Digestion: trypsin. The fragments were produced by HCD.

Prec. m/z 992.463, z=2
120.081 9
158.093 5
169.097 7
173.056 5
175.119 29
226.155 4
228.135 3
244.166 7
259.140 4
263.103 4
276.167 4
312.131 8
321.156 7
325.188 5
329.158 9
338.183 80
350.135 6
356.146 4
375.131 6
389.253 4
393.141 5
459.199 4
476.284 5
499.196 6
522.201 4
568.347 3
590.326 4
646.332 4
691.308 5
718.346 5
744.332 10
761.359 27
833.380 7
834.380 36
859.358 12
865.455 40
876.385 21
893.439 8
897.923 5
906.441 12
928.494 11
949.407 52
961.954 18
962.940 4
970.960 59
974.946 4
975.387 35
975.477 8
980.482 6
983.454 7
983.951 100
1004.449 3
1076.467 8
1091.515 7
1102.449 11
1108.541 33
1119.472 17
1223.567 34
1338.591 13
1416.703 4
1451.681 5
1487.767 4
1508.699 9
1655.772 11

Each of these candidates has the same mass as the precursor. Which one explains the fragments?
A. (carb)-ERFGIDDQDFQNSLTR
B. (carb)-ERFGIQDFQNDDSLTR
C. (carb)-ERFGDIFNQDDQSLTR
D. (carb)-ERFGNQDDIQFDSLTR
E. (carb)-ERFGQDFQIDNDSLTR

A ((carb)-ERFGIDDQDFQNSLTR). b and y ion matches: 21 for A, 12 for B, 13 for C, 10 for D and 10 for E.

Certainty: 99%
Fragment assignments: y1 (175.119), y2 (276.167), y3 (389.253), y4 (476.284), y5 (590.326), y7 (865.455), y8 (980.482), y9 (1108.541), y10 (1223.567), y11 (1338.591), y12 (1451.681), y13 (1508.699), y14 (1655.772), y15++ (906.441), b1 (173.056), b2 (329.158), b5 (646.332), b6 (761.359), b7 (876.385), b8 (1004.449), b9 (1119.472), y1-NH3 (158.093), y2-NH3 (259.140), y9-NH3 (1091.515), y15-NH3++ (897.923), b2-NH3 (312.131), b3-NH3 (459.199), b6-NH3 (744.332), b7-NH3 (859.358), b9-NH3 (1102.449), p-H2O++ (983.454), p-NH3++ (983.951), internal-DF (263.103), immonium F (120.081)